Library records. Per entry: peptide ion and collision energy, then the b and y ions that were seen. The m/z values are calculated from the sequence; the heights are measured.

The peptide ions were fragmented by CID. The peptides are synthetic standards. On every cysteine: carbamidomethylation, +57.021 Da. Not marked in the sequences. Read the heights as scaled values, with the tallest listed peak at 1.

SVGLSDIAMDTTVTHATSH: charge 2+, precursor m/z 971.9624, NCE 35
344.156   0.06 y3; 357.213   0.04 b4; 415.194   0.10 y4; 444.245   0.02 b5; 535.249   0.01 y10²⁺; 552.253   0.19 y5;
559.272   0.09 b6; 600.769   0.02 y11²⁺; 636.288   0.09 y12²⁺; 653.300   0.49 y6; 672.356   0.08 b7; 692.830   0.08 y13²⁺;
743.393   0.09 b8; 750.343   0.07 y14²⁺; 752.369   0.20 y7; 764.869   0.01 b15²⁺; 793.859   0.27 y15²⁺; 800.388   0.03 b16²⁺;
850.401   0.11 y16²⁺; 850.912   0.11 b17²⁺; 853.416   0.20 y8; 874.434   0.05 b9; 878.912   0.76 y17²⁺; 894.428   0.06 b18²⁺;
928.446   0.09 y18²⁺; 954.464   0.65 y9; 989.461   0.08 b10; 1069.491   0.60 y10; 1090.509   0.05 b11; 1191.556   0.02 b12;
1200.531   0.70 y11; 1271.568   1.00 y12; 1290.625   0.03 b13; 1384.653   0.21 y13; 1391.672   0.02 b14; 1499.679   0.10 y14;
1528.731   0.05 b15; 1586.712   0.13 y15; 1599.768   0.09 b16; 1699.796   0.01 y16; 1700.816   0.12 b17; 1756.817   0.02 y17;
1787.848   0.08 b18

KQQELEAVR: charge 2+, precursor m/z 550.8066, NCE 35
175.119   0.12 y1; 237.637   0.01 y4²⁺; 257.161   0.11 b2; 274.187   0.07 y2; 294.179   0.01 y5²⁺; 314.177   0.01 b5²⁺;
345.224   0.42 y3; 358.701   0.01 y6²⁺; 378.698   0.01 b6²⁺; 385.219   0.03 b3; 414.217   0.04 b7²⁺; 422.730   0.01 y7²⁺;
474.267   0.34 y4; 486.759   0.19 y8²⁺; 514.262   0.05 b4; 587.351   0.39 y5; 627.346   0.03 b5; 716.394   0.39 y6;
756.389   0.11 b6; 827.426   0.19 b7; 844.452   1.00 y7; 926.494   0.11 b8; 972.511   0.74 y8

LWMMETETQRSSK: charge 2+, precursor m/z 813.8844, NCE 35
234.145   0.01 y2; 300.171   0.39 b2; 321.177   0.06 y3; 353.696   0.01 y6²⁺; 418.217   0.01 y7²⁺; 431.211   0.18 b3;
468.741   0.04 y8²⁺; 477.278   0.13 y4; 533.262   0.06 y9²⁺; 562.252   0.04 b4; 598.782   0.19 y10²⁺; 605.337   0.13 y5;
653.800   0.02 b10²⁺; 664.303   1.00 y11²⁺; 691.294   0.09 b5; 697.316   0.02 b11²⁺; 706.384   0.42 y6; 757.342   0.46 y12²⁺;
792.342   0.29 b6; 835.427   0.25 y7; 921.384   0.06 b7; 936.474   0.75 y8; 1022.432   0.05 b8; 1065.517   0.55 y9;
1150.491   0.02 b9; 1196.558   0.58 y10; 1306.592   0.15 b10; 1327.598   0.59 y11; 1393.624   0.11 b11; 1480.656   0.12 b12;
1513.677   0.01 y12

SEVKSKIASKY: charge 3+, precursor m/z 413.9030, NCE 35
182.081   0.09 y1; 199.108   0.03 y3²⁺; 217.082   0.33 b2; 222.626   0.01 b4²⁺; 266.142   0.01 b5²⁺; 291.168   0.24 y5²⁺;
310.176   0.03 y2; 316.150   0.04 b3; 330.190   0.04 b6²⁺; 355.216   0.01 y6²⁺; 386.732   0.27 b7²⁺; 397.208   0.16 y3;
398.732   0.12 y7²⁺; 422.250   0.03 b8²⁺; 444.245   0.04 b4; 462.779   0.24 y8²⁺; 465.766   0.01 b9²⁺; 468.245   0.43 y4;
512.313   1.00 y9²⁺; 529.814   0.29 b10²⁺; 531.277   0.05 b5; 576.835   0.06 y10²⁺; 581.329   0.11 y5; 659.372   0.19 b6;
709.424   0.01 y6; 772.456   0.01 b7; 796.456   0.05 y7; 843.493   0.01 b8; 924.551   0.01 y8; 930.525   0.01 b9

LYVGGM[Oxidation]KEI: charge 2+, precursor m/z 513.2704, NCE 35
261.145   0.04 y2; 277.155   0.61 b2; 297.152   0.01 y5²⁺; 375.197   0.27 y7²⁺; 376.223   0.18 b3; 383.202   0.04 b7²⁺;
389.239   0.03 y3; 433.245   0.17 b4; 447.723   0.44 b8²⁺; 456.728   0.60 y8²⁺; 490.266   0.39 b5; 536.275   0.02 y4;
593.296   0.11 y5; 637.301   0.02 b6; 650.318   0.68 y6; 749.386   1.00 y7; 765.396   0.17 b7; 894.439   0.16 b8;
912.450   0.05 y8

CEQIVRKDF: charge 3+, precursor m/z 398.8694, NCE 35
166.086   0.23 y1; 205.108   0.01 y3²⁺; 281.113   0.06 y2; 283.158   0.10 y4²⁺; 290.081   0.21 b2; 332.692   0.42 y5²⁺;
389.235   0.83 y6²⁺; 409.208   0.03 y3; 418.139   0.12 b3; 453.264   1.00 y7²⁺; 457.747   0.07 b7²⁺; 515.261   0.91 b8²⁺;
517.785   0.51 y8²⁺; 531.223   0.06 b4; 565.309   0.03 y4; 630.292   0.05 b5; 664.378   0.05 y5; 777.462   0.01 y6;
786.393   0.02 b6; 905.520   0.01 y7; 914.488   0.01 b7

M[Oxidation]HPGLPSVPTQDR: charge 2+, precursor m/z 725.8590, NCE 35
285.102   0.28 b2; 290.146   0.01 y2; 325.160   0.01 b6²⁺; 358.190   0.01 y6²⁺; 382.154   0.02 b3; 418.204   0.01 y3;
418.210   0.01 b8²⁺; 439.176   0.05 b4; 450.233   0.03 y8²⁺; 466.737   0.03 b9²⁺; 517.260   0.01 b10²⁺; 519.252   0.01 y4;
535.285   0.02 y10²⁺; 552.260   0.41 b5; 581.290   0.01 b11²⁺; 583.812   0.28 y11²⁺; 616.305   0.30 y5; 638.803   0.01 b12²⁺;
649.313   0.01 b6; 652.341   0.03 y12²⁺; 715.373   0.03 y6; 736.345   0.01 b7; 802.405   0.03 y7; 835.413   0.16 b8;
899.458   0.80 y8; 932.466   0.01 b9; 1012.542   0.04 y9; 1033.514   0.01 b10; 1069.564   0.07 y10; 1161.572   0.01 b11;
1166.616   1.00 y11; 1276.599   0.09 b12

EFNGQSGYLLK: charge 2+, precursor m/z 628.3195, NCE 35
260.197   0.21 y2; 277.118   0.05 b2; 297.186   0.01 y5²⁺; 373.281   0.55 y3; 391.161   0.03 b3; 404.732   0.01 y7²⁺;
433.243   0.01 y8²⁺; 448.183   0.02 b4; 490.264   0.19 y9²⁺; 536.344   0.10 y4; 563.798   0.03 y10²⁺; 576.241   0.06 b5;
593.366   0.44 y5; 663.273   0.02 b6; 680.398   1.00 y6; 720.295   0.02 b7; 808.456   0.14 y7; 865.478   0.45 y8;
883.358   0.03 b8; 979.521   0.35 y9; 996.442   0.03 b9; 1109.526   0.07 b10; 1126.589   0.01 y10

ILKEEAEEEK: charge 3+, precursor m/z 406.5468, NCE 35
147.113   0.02 y1; 178.139   0.01 b3²⁺; 203.103   0.01 y3²⁺; 227.175   0.10 b2; 276.155   0.11 y2; 303.142   0.02 y5²⁺;
307.181   0.02 b5²⁺; 342.700   0.07 b6²⁺; 355.270   0.01 b3; 405.198   0.01 y3; 407.221   0.01 b7²⁺; 432.185   0.01 y7²⁺;
471.743   0.03 b8²⁺; 484.313   0.01 b4; 496.233   1.00 y8²⁺; 534.241   0.07 y4; 536.264   0.02 b9²⁺; 552.775   0.85 y9²⁺;
605.278   0.03 y5; 613.356   0.01 b5; 684.393   0.01 b6; 734.320   0.01 y6; 813.435   0.01 b7; 863.363   0.04 y7;
942.478   0.01 b8